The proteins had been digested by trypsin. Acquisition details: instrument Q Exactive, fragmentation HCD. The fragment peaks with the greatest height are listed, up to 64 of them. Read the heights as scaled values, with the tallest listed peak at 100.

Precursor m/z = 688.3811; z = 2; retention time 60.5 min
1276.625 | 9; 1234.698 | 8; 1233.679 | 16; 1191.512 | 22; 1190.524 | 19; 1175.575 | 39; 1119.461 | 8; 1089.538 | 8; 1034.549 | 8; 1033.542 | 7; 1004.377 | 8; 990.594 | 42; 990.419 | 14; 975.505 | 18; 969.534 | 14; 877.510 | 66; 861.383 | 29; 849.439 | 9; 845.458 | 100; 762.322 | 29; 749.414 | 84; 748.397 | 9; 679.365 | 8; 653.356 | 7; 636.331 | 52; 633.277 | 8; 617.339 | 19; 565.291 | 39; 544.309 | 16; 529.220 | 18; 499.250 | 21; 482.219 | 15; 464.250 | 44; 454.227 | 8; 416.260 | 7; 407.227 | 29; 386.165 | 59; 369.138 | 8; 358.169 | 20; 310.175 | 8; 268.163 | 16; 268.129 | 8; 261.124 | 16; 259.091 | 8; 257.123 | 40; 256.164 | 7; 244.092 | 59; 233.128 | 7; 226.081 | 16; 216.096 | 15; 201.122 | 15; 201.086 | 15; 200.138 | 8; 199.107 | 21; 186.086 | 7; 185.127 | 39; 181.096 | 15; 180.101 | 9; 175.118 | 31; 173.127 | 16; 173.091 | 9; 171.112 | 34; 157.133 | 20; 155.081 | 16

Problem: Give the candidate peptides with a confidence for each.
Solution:
- AANELKLATGPYK | 0.99

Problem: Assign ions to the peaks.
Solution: 155.08 (internal GP), 157.13 (internal LA-CO), 173.09 (internal AT), 185.13 (internal LA), 186.09 (internal AN), 216.10 (internal NE-CO), 226.08 (internal NE-H2O), 233.13 (internal PY-CO), 244.09 (internal NE), 257.12 (b(3)), 261.12 (internal PY), 310.18 (y(2)), 358.17 (a(4)), 369.14 (b(4)-NH3), 386.17 (b(4)), 407.23 (y(3)), 464.25 (y(4)), 482.22 (b(5)-NH3), 499.25 (b(5)), 565.29 (y(5)), 617.34 (y(11)++), 636.33 (y(6)), 679.37 (parent-H2O++), 749.41 (y(7)), 877.51 (y(8)), 969.53 (b(10)), 990.59 (y(9)), 1233.68 (y(11))

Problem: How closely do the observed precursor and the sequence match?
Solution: The calculated m/z equals 688.3826; accordingly, the error equals -2.2 ppm.

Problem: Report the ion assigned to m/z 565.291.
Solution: At m/z 565.291: y(5), corresponding to the last 5 residues (TGPYK), charge 1+.